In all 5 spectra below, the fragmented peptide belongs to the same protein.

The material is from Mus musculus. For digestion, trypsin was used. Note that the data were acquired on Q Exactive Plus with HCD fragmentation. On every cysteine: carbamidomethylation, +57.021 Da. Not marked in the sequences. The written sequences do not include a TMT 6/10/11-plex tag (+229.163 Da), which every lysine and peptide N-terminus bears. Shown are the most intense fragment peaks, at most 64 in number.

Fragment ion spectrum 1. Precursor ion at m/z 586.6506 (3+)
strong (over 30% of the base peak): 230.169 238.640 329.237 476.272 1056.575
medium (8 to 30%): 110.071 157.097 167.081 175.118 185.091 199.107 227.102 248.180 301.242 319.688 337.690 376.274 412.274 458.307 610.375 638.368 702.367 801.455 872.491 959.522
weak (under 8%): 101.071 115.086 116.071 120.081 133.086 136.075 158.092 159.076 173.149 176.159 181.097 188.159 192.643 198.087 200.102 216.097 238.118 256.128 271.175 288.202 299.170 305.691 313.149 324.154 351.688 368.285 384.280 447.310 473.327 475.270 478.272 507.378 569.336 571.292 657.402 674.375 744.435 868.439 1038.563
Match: VM(ox)PEPSAGSAQGLLR (prob. 99%)
Peak labels:
175.118  y1
288.202  y2
458.307  y4
657.402  y6
744.435  y7
801.455  y8
872.491  y9
959.522  y10
1056.575  y11
329.237  b1
476.272  b2
702.367  b4
158.092  y1-NH3
271.175  y2-NH3
569.336  y5-NH3
1038.563  y11-H2O
412.274  b2-CH4SO
638.368  b4-CH4SO
868.439  b6-H2O
301.242  a1
674.375  a4
157.097  internal PS-CO
159.076  internal SA
167.081  internal PS-H2O
185.091  internal PS
198.087  internal SAG-H2O
199.107  internal PE-CO
200.102  internal AQ
216.097  internal SAG
227.102  internal PE
238.118  internal PSA-H2O
256.128  internal PSA
299.170  internal QGL
313.149  internal PSAG
324.154  internal PEP
101.071  imm. Q
230.169  cleaved tag

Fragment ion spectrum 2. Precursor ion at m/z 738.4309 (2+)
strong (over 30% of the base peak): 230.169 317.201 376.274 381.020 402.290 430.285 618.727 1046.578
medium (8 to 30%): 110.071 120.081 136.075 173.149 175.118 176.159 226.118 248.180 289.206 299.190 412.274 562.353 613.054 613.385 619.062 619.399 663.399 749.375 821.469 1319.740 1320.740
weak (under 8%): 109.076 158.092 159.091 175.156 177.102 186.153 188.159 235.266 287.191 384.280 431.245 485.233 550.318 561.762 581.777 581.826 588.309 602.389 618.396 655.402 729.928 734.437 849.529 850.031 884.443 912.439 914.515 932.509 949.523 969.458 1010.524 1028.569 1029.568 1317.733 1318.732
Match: SIPQSATWK (prob. 99%)
Peak labels:
376.274  y1
562.353  y2
663.399  y3
734.437  y4
821.469  y5
949.523  y6
1046.578  y7
317.201  b1
430.285  b2
655.402  b4
914.515  b7
932.509  y6-NH3
1028.569  y7-H2O
412.274  b2-H2O
289.206  a1
402.290  a2
226.118  internal PQ
485.233  internal PQSAT
159.091  imm. W
230.169  cleaved tag

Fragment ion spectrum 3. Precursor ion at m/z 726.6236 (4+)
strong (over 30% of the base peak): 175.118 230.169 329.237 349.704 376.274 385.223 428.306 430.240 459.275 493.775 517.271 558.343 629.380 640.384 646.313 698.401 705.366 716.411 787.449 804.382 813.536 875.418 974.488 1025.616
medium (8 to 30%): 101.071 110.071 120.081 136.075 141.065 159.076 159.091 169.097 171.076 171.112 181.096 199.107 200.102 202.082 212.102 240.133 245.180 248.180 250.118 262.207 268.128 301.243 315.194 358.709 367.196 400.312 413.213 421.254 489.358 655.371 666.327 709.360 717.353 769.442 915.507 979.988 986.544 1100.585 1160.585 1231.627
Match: GTAVASAQANSTPTSVASVVASAESPASR (prob. 99%)
Peak labels:
175.118  y1
430.240  y4
517.271  y5
646.313  y6
717.353  y7
804.382  y8
875.418  y9
974.488  y10
1160.585  y12
1231.627  y13
709.360  y15^2
459.275  b3
558.343  b4
629.380  b5
716.411  b6
787.449  b7
915.507  b8
986.544  b9
1100.585  b10
413.213  y4-NH3
698.401  b6-H2O
769.442  b7-H2O
101.071  imm. Q
230.169  cleaved tag

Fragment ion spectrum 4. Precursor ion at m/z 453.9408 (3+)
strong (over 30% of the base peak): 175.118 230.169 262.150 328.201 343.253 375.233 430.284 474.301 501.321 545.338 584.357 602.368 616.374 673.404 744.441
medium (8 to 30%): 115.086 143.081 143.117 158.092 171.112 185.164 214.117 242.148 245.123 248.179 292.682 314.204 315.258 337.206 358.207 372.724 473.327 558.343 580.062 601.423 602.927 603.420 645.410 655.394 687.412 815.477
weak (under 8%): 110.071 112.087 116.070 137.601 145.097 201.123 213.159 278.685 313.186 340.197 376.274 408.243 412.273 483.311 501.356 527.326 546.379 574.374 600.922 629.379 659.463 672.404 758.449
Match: ISATAAAAVLSR (prob. 99%)
Peak labels:
175.118  y1
262.150  y2
375.233  y3
474.301  y4
545.338  y5
616.374  y6
687.412  y7
758.449  y8
343.253  b1
430.284  b2
501.321  b3
602.368  b4
673.404  b5
744.441  b6
815.477  b7
158.092  y1-NH3
245.123  y2-NH3
358.207  y3-NH3
527.326  y5-H2O
412.273  b2-H2O
483.311  b3-H2O
584.357  b4-H2O
655.394  b5-H2O
315.258  a1
473.327  a3
574.374  a4
645.410  a5
115.086  internal AA-CO
143.081  internal AA
143.117  internal AV-CO
171.112  internal AV
185.164  internal VL-CO
201.123  internal LS
213.159  internal VL
214.117  internal AAA
242.148  internal AAV
313.186  internal AAAV
112.087  imm. R-NH3
230.169  cleaved tag

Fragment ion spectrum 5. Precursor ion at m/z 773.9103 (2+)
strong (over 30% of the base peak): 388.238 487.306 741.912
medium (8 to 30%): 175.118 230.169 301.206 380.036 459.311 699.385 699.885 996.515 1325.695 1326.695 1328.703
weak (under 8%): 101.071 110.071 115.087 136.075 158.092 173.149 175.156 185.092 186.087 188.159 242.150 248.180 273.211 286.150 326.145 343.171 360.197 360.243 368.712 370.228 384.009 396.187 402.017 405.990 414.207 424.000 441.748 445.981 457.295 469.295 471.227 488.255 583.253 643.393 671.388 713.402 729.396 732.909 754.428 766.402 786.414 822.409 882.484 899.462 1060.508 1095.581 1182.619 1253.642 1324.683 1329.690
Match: ASVPSM(ox)QIQGQR (prob. 99%)
Peak labels:
175.118  y1
360.197  y3
488.255  y4
729.396  y6
1060.508  y9
301.206  b1
388.238  b2
487.306  b3
671.388  b5
158.092  y1-NH3
286.150  y2-NH3
343.171  y3-NH3
471.227  y4-NH3
899.462  y8-CH4SO
996.515  y9-CH4SO
1095.581  y10-CH4SO
1182.619  y11-CH4SO
370.228  b2-H2O
469.295  b3-H2O
754.428  b6-CH4SO
882.484  b7-CH4SO
273.211  a1
360.243  a2
459.311  a3
643.393  a5
741.912  prec-CH4SO^2
101.071  imm. Q
230.169  cleaved tag

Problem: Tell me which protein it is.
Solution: Transcriptional repressor p66 alpha (Gatad2a, Q8CHY6).

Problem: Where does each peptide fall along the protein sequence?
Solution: VMPEPSAGSAQGLLR (46-60), ASVPSMQIQGQR (269-280), GTAVASAQANSTPTSVASVVASAESPASR (311-339), ISATAAAAVLSR (400-411), SIPQSATWK (621-629).

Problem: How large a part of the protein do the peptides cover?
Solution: 77 out of 629 residues (12%).